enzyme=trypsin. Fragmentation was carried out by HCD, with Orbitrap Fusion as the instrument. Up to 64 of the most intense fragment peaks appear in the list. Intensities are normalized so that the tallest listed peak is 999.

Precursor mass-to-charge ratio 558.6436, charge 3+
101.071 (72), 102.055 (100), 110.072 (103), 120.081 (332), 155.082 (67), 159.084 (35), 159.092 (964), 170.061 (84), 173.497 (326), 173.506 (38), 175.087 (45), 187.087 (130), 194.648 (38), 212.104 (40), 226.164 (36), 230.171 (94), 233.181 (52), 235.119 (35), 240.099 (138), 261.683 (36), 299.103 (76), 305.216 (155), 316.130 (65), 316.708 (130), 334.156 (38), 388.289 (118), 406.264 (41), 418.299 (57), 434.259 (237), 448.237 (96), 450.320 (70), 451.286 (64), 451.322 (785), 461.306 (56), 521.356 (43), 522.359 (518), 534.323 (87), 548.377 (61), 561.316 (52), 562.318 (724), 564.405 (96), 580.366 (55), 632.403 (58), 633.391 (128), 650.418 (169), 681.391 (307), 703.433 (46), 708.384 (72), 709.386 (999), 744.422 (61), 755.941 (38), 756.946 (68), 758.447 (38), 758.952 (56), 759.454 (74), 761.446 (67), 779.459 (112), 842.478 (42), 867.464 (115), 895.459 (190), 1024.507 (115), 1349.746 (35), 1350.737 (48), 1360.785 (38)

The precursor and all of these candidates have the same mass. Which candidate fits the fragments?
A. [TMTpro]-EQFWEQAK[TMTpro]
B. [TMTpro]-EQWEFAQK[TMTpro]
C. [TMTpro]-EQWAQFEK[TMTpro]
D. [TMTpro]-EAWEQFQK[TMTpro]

Choice A, [TMTpro]-EQFWEQAK[TMTpro]. b and y ions with a match: 11 for A, 6 for B, 5 for C and 3 for D.

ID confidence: 99%
Peak annotations:
ion	m/z
b3	709.386
imm(W)	159.092
y1	451.322
b2	562.318
y2	522.359
imm(F)	120.081
a3	681.391
b1	434.259
b4	895.459
y3	650.418
cleaved tag	305.216
y3-NH3	633.391
b5	1024.507
y4	779.459
imm(E)	102.055
a2	534.323
imm(Q)	101.071
y4-H2O	761.446
WE internal	316.130
y3-H2O	632.403
a1	406.264
FW internal	334.156
y1^2	226.164
y2^2	261.683